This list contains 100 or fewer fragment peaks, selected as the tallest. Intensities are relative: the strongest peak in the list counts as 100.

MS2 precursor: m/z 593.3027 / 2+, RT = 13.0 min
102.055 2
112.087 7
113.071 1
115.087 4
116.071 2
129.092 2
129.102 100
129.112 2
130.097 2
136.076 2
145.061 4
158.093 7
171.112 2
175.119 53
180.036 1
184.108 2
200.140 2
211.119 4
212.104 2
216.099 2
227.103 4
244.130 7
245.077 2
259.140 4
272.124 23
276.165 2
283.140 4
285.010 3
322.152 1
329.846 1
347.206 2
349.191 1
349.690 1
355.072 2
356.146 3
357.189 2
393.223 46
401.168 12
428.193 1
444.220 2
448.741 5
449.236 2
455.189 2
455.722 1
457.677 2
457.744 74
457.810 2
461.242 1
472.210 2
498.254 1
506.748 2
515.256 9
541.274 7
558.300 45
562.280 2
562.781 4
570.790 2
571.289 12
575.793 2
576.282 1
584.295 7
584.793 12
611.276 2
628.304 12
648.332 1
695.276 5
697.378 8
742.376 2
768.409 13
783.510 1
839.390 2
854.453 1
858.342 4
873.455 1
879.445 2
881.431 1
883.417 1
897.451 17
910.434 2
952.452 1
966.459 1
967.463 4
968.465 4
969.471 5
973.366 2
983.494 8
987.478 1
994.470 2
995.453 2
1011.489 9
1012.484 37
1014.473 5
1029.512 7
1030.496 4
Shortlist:
- [+57.0215]-VDEARPNATR [90%]
Precursor mass error: +0.9 ppm | Bonds covered: 9 of 9 | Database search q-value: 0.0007 | From protein: Antifreeze protein (hiC12, Q9SLP7) | Position in protein: 95-104 | Species: Chlorella vulgaris | Neutral mass: 1184.591 Da | Residues whose order the peaks leave open: none
Explained peaks: Imm-E = 102.055 | Imm-R-NH3 = 112.087 | a(1) = 129.102 | Imm-R = 129.112 | y(1)-NH3 = 158.093 | y(1) = 175.119 | int. PN-CO = 184.108 | int. PN = 212.104 | a(2) = 244.130 | int. DE = 245.077 | y(2)-NH3 = 259.140 | b(2) = 272.124 | y(2) = 276.165 | int. PNA = 283.140 | y(3) = 347.206 | y(6)-NH3^2 = 349.191 | int. EAR = 357.189 | y(7)^2 = 393.223 | b(3) = 401.168 | y(4)-NH3 = 444.220 | y(8)-H2O^2 = 448.741 | y(8)-NH3^2 = 449.236 | b(8)^2 = 455.722 | y(8)^2 = 457.744 | y(4) = 461.242 | b(4) = 472.210 | y(9)-NH3^2 = 506.748 | y(9)^2 = 515.256 | y(5)-NH3 = 541.274 | y(5) = 558.300 | prec-H2O^2 = 584.295 | prec-NH3^2 = 584.793 | b(5)-NH3 = 611.276 | b(5) = 628.304 | y(6)-NH3 = 697.378 | y(7)-NH3 = 768.409 | b(7) = 839.390 | y(8)-NH3 = 897.451 | b(8) = 910.434 | a(9) = 983.494 | b(9)-NH3 = 994.470 | b(9) = 1011.489 | y(9)-NH3 = 1012.484 | y(9) = 1029.512

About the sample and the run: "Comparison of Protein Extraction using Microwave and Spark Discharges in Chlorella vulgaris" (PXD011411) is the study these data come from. Origin (species): Chlorella vulgaris. Sample conditions: material: whole cells; treatment: spark discharge; extract: pellet; time: directly processed. The protein sample was treated with trypsin for digestion. These are HCD spectra acquired on Q Exactive.